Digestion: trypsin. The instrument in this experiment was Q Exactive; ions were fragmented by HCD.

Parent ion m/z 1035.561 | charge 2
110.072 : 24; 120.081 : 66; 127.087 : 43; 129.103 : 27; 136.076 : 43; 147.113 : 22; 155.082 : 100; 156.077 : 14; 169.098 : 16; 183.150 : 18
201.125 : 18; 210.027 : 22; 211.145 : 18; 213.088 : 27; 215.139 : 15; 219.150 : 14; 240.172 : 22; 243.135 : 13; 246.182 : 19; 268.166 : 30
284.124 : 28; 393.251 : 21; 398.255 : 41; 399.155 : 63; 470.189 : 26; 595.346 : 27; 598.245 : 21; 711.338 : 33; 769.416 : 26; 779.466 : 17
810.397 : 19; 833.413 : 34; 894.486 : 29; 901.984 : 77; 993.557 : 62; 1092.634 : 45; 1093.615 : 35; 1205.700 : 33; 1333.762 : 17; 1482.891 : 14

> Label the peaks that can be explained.
ion	m/z
y1+ +K	147.11
y2+ +V	246.18
y3+ +F	393.25
y5+ +TT	595.35
y7+ +AL	779.47
y8+ +D	894.49
y9+ +V	993.56
y10+ +V	1092.63
y12+ +QL	1333.76
y17++	901.98
b2+ +GP	155.08
b3+ +L	268.17
y1-H2O+	129.10
a2+	127.09
a3+	240.17
int(PL-CO)	183.15
int(PL)	211.15
int(PD)	213.09
int(LT)	215.14
int(PDA)	284.12
int(PDAD)	399.16
int(PDADA)	470.19
int(PDADAQ)	598.25
immonium F	120.08

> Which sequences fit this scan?
GPLPDADAQLVVDALTTFVK
Confidence: firm, 99%

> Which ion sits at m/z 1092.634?
For m/z 1092.634, the assignment is y10+: the last 10 residues (VVDALTTFVK), charge 1+.

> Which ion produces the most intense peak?
Peak m/z 155.082 -> b2+: the first 2 residues (GP), charge 1+.